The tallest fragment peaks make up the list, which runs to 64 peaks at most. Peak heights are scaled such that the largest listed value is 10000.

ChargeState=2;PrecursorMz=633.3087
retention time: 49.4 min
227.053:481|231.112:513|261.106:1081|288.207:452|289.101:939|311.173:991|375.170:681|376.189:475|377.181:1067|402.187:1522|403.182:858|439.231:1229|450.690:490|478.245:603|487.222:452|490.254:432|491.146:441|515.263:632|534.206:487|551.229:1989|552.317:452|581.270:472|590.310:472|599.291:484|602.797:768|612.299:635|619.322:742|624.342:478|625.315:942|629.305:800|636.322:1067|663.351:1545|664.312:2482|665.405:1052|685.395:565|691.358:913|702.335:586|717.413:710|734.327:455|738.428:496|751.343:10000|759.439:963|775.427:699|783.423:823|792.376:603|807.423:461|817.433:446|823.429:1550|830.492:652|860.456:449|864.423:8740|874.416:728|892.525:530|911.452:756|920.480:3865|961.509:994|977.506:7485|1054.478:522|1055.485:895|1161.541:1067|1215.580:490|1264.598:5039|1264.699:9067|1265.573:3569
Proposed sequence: NC(pam)LLSLC(pam)SDR
ID confidence: 0.99
PTMs: propionamide on C2 and propionamide on C7
Chemical formula: C50H88N16O18S2
Mass error: +9.8 ppm
Cleavages seen: 6 of 9
From protein: Protein zyg-11 homolog B (ZYG11B, Q9C0D3)
Residues: 427-436
Protein's organism: Homo sapiens
Residues the ladder does not order: N1-C2, S8-R10
Labelled peaks:
751.34 y6
864.42 y7
977.51 y8
664.31 y5
551.23 y4
402.19 b3
261.11 a2
377.18 y3
289.10 b2
375.17 internal SLC(pam)
515.26 b4
534.21 y4-NH3
734.33 y6-NH3

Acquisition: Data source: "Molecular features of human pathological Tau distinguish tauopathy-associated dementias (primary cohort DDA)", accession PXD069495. The sample was prepared from Homo sapiens. Experimental condition: material: cerebral cortex; clinical group: chronic traumatic encephalopathy; extract: sarkosyl-insoluble fraction. Proteins were digested with trypsin. The peptides were measured on timsTOF Pro.